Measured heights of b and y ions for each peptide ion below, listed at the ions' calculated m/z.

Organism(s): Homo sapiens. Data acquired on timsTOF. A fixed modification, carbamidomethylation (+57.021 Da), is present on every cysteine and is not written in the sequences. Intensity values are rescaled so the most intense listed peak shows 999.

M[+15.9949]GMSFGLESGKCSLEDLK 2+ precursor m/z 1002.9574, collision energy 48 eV
- 1501.648 : 203 (b14)
- 1013.407 : 454 (b10)
- 992.508 : 599 (y8)
- 864.413 : 411 (y7)
- 504.266 : 999 (y4)
- 375.224 : 358 (y3)

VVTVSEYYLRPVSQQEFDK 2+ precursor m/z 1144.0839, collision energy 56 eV
- 1210.647 : 417 (b10)
- 1077.521 : 999 (y9)
- 881.400 : 582 (y7)
- 778.398 : 734 (b7)
- 666.309 : 531 (y5)
- 538.251 : 986 (y4)
- 399.260 : 809 (b4)
- 300.192 : 632 (b3)
- 262.140 : 885 (y2)

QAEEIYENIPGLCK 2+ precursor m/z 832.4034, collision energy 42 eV
- 1464.704 : 394 (y12)
- 1093.535 : 418 (y9)
- 977.421 : 829 (b8)
- 801.429 : 587 (y7)
- 687.386 : 127 (y6)
- 574.302 : 999 (y5)
- 420.228 : 212 (y3)
- 329.146 : 551 (b3)
- 307.143 : 472 (y2)

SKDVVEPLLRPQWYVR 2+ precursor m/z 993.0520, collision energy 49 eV
- 1004.542 : 571 (y7)
- 868.477 : 452 (b8)
- 848.441 : 452 (y6)
- 755.393 : 107 (b7)
- 658.341 : 678 (b6)
- 430.230 : 999 (b4)

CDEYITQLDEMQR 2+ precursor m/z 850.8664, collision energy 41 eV
- 1296.625 : 186 (y10)
- 1133.562 : 62 (y9)
- 1023.445 : 152 (b8)
- 1020.478 : 648 (y8)
- 919.430 : 351 (y7)
- 910.361 : 386 (b7)
- 791.372 : 276 (y6)
- 681.255 : 413 (b5)
- 678.288 : 441 (y5)
- 568.171 : 262 (b4)
- 563.261 : 289 (y4)
- 434.218 : 523 (y3)
- 405.107 : 951 (b3)
- 303.178 : 999 (y2)
- 276.065 : 455 (b2)

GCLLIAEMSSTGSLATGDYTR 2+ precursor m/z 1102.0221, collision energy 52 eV
- 1649.787 : 575 (b17)
- 1315.612 : 636 (y13)
- 1040.501 : 343 (y10)
- 783.363 : 999 (y7)
- 757.391 : 383 (b7)
- 712.326 : 596 (y6)
- 557.312 : 596 (b5)
- 444.228 : 747 (b4)
- 331.143 : 616 (b3)
- 276.167 : 626 (y2)

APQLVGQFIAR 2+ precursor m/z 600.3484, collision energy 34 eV
- 1128.652 : 13 (y10)
- 1031.600 : 342 (y9)
- 903.541 : 442 (y8)
- 841.457 : 13 (b8)
- 790.457 : 525 (y7)
- 694.388 : 65 (b7)
- 691.389 : 999 (y6)
- 634.367 : 164 (y5)
- 566.330 : 77 (b6)
- 509.308 : 155 (b5)
- 506.309 : 184 (y4)
- 410.240 : 211 (b4)
- 359.240 : 89 (y3)
- 297.156 : 146 (b3)

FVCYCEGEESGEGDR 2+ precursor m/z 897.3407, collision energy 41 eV
- 1547.537 : 351 (y13)
- 1387.507 : 320 (y12)
- 1224.443 : 336 (y11)
- 1174.418 : 148 (b9)
- 1064.413 : 500 (y10)
- 935.370 : 70 (y9)
- 916.333 : 140 (b7)
- 878.349 : 546 (y8)
- 859.311 : 570 (b6)
- 749.306 : 546 (y7)
- 730.269 : 671 (b5)
- 620.263 : 999 (y6)
- 570.238 : 741 (b4)
- 533.231 : 687 (y5)
- 476.210 : 562 (y4)
- 407.175 : 788 (b3)
- 347.167 : 523 (y3)
- 247.144 : 796 (b2)

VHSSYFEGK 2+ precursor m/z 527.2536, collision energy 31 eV
- 954.432 : 587 (y8)
- 907.394 : 368 (b8)
- 817.373 : 806 (y7)
- 730.341 : 719 (y6)
- 643.309 : 999 (y5)
- 480.245 : 456 (y4)
- 333.177 : 701 (y3)
- 324.167 : 675 (b3)
- 237.135 : 368 (b2)

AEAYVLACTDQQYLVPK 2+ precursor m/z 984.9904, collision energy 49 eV
- 1435.725 : 333 (y12)
- 1350.599 : 454 (b12)
- 1322.641 : 303 (y11)
- 1251.604 : 734 (y10)
- 1094.482 : 575 (b10)
- 1091.573 : 379 (y9)
- 990.525 : 159 (y8)
- 878.408 : 598 (b8)
- 875.499 : 590 (y7)
- 747.440 : 802 (y6)
- 718.377 : 333 (b7)
- 647.340 : 507 (b6)
- 619.381 : 220 (y5)
- 534.256 : 538 (b5)
- 456.318 : 409 (y4)
- 435.187 : 999 (b4)
- 343.234 : 719 (y3)
- 272.124 : 833 (b3)
- 244.166 : 598 (y2)